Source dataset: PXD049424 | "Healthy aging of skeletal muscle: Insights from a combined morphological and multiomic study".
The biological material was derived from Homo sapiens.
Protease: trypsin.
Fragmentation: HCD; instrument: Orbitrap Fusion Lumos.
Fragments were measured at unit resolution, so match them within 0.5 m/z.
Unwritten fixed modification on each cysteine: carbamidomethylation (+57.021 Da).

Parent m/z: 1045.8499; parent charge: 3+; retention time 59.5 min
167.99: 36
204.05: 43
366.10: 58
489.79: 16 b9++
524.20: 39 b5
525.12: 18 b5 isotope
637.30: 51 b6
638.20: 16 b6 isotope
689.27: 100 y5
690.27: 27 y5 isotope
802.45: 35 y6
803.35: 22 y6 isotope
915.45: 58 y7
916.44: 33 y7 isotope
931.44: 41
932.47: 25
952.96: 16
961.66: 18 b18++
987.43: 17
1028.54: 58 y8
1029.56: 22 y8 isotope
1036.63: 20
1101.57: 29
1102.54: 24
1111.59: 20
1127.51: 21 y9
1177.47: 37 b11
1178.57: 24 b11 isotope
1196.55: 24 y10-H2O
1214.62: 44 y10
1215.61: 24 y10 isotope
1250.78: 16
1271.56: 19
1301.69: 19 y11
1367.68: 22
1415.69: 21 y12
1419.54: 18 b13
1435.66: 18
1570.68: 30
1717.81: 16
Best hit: DGVHDIPEDAQLETAENSSVIIIPECKR
Certainty: near certain
Alternative assignments: n/a
Modified residues: only the fixed ones; Calculated mass: 3134.5190 Da; Precursor error: +2.8 ppm; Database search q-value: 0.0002; Protein's organism: Homo sapiens; Precursor neutral mass: 3134.528 Da